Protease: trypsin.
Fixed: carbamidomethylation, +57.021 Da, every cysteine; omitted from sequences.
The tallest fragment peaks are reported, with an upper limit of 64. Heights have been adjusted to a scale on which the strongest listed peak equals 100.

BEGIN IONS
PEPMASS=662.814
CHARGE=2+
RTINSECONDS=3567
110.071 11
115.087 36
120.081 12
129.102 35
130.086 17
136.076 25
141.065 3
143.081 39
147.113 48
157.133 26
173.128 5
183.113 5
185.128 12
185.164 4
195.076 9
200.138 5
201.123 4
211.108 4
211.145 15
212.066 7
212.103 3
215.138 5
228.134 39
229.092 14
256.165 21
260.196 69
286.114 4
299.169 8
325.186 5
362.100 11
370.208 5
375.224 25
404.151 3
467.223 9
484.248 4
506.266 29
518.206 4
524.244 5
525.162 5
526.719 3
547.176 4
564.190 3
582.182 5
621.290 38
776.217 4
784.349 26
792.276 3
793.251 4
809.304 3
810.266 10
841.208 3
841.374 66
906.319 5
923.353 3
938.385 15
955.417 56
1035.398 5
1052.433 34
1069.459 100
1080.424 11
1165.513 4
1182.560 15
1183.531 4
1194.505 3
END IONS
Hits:
#1 AAINNGYDMDIK 99%
Mods: none | Monoisotopic mass: 1323.6129 Da | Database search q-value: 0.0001
Matched peaks: 147.113 = y1; 260.196 = y2; 375.224 = y3; 506.266 = y4; 621.290 = y5; 784.349 = y6; 841.374 = y7; 955.417 = y8; 1069.459 = y9; 143.081 = b2; 256.165 = b3; 370.208 = b4; 484.248 = b5; 129.102 = y1-H2O; 130.086 = y1-NH3; 938.385 = y8-NH3; 1052.433 = y9-NH3; 526.719 = y9-NH3^2; 1165.513 = y10-NH3; 467.223 = b5-NH3; 524.244 = b6-NH3; 115.087 = a2; 157.133 = internal AI-CO; 185.128 = internal AI; 200.138 = internal IN-CO; 228.134 = internal IN; 229.092 = internal NN; 286.114 = internal NNG; 299.169 = internal AIN; 362.100 = internal DMD; 525.162 = internal YDMD; 136.076 = Imm-Y